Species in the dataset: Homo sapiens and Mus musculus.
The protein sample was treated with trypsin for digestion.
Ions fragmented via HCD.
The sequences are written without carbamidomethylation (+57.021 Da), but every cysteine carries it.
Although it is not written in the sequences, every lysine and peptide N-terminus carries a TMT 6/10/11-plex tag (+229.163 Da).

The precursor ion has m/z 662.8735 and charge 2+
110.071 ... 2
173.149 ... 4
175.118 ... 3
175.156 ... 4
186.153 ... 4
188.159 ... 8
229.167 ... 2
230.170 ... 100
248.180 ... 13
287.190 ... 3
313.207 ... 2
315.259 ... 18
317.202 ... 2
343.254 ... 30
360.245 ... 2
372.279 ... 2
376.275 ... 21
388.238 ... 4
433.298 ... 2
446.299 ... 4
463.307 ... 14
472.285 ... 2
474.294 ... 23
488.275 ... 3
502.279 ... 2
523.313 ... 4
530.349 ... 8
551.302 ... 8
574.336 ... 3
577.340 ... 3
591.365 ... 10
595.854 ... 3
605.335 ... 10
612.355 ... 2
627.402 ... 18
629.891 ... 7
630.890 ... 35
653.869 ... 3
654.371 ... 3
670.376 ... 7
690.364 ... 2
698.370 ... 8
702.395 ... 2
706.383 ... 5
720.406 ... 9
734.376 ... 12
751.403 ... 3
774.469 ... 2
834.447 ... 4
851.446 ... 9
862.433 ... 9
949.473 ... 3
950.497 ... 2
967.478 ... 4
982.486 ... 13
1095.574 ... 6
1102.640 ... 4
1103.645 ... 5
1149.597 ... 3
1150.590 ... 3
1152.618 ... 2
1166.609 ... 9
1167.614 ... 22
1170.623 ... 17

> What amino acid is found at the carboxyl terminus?
The residue is lysine (K).

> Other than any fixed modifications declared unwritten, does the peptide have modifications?
No modifications to list.

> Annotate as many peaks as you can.
y1 (376.28), y2 (463.31), y3 (591.37), y4 (720.41), y5 (851.45), y6 (982.49), b1 (343.25), b2 (474.29), b3 (605.34), b4 (734.38), b5 (862.43), b6 (949.47), y3-NH3 (574.34), y4-H2O (702.40), a1 (315.26), a2 (446.30), a3 (577.34), a4 (706.38), precursor-H2O++ (653.87), cleaved tag (230.17), precursor-H2O++ 13C (654.37)

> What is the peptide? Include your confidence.
LMMEQSK
Probability: 99%

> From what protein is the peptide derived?
A-kinase anchor protein 8-like (AKAP8L, Q9ULX6, Homo sapiens), residues 513 to 519; the same sequence is also encoded elsewhere (other genes: 1).

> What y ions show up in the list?
y1, y2, y3, y4, y5 and y6.